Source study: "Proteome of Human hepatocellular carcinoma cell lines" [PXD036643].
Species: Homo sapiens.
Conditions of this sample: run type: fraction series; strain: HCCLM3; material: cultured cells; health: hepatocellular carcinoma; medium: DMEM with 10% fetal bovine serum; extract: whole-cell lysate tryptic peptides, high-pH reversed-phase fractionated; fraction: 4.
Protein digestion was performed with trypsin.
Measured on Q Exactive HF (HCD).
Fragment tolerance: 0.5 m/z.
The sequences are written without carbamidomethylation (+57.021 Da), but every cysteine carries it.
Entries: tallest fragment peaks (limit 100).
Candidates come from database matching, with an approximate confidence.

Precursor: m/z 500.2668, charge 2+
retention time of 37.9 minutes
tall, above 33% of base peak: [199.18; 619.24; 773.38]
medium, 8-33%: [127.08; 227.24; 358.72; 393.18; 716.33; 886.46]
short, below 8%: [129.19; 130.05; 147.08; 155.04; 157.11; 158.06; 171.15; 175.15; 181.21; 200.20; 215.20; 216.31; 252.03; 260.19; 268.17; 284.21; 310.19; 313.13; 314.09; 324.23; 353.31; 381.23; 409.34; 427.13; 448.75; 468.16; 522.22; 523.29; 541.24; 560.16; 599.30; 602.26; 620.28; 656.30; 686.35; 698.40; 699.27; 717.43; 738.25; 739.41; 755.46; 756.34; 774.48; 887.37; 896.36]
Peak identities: [(175.15, "y1"), (393.18, "y3"), (522.22, "y4"), (619.24, "y5"), (310.19, "y5 2+"), (716.33, "y6"), (358.72, "y6 2+"), (773.38, "y7"), (886.46, "y8"), (227.24, "b2"), (284.21, "b3"), (602.26, "y5-NH3"), (699.27, "y6-NH3"), (755.46, "y7-H2O"), (756.34, "y7-NH3"), (199.18, "a2"), (523.29, "y4 isotope"), (620.28, "y5 isotope"), (717.43, "y6 isotope"), (774.48, "y7 isotope"), (887.37, "y8 isotope")]
First choice: LLGPPESMR
Est. probability: 99%
Molecular formula: C43H74N12O13S
Monoisotopic mass: 998.5219 Da
Mass error: -2.9 ppm
Matched intensity: 82%
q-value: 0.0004
Precursor neutral mass: 998.519 Da
Peptide ends: one end was not made by the enzyme
Residues the ladder does not order: S7-M8